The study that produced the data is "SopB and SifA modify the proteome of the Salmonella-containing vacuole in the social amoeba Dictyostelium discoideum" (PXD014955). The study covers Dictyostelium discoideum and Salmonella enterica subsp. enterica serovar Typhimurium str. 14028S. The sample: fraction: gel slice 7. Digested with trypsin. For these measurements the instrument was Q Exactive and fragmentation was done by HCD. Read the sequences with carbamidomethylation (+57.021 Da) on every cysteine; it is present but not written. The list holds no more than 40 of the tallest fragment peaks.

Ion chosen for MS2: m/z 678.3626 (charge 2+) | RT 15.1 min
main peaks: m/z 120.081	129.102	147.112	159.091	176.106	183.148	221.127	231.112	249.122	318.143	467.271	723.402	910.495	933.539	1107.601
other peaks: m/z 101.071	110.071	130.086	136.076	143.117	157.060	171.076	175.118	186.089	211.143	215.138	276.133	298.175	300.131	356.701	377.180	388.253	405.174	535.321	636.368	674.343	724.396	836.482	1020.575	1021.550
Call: FTSSPISTFQIK
P(correct): 99%
Modified residues: none
Molecular formula: C63H98N14O19
Matched intensity: 76%
Bond coverage: 9 of 11
From protein: C2 domain-containing protein (DDB_G0274273, Q86J14)
Position in protein: 104-115
Species: Dictyostelium discoideum
Measured neutral mass: 1354.711 Da
Order not shown by the fragments: F1-T2, Q10-I11
Interpreted peaks: imm F = 120.081, a2 = 221.127, y8 = 933.539, y6 = 723.402, b2 = 249.122, y10 = 1107.601, y8++ = 467.271, PI-CO internal = 183.148, b2-H2O = 231.112, b3-H2O = 318.143, y1 = 147.112, y1-H2O = 129.102, PI internal = 211.143, y9 = 1020.575, y7 = 836.482, y5 = 636.368, PISTFQ internal = 674.343, y4 = 535.321, y3 = 388.253, SPI internal = 298.175, y1-NH3 = 130.086, b4-H2O = 405.174, FQ internal = 276.133, imm Q = 101.071, TFQ internal = 377.180